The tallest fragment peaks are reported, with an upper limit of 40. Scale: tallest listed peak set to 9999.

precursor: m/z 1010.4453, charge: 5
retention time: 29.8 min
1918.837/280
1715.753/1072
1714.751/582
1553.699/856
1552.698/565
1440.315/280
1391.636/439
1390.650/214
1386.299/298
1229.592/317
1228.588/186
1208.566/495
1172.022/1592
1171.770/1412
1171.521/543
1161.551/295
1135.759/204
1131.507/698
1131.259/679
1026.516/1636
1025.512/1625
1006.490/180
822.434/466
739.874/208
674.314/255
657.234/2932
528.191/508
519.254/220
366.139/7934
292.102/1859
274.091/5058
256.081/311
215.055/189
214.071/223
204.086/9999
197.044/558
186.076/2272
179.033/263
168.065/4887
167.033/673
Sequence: no peptide assigned

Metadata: Protease for the digest: trypsin. Fragmented by HCD.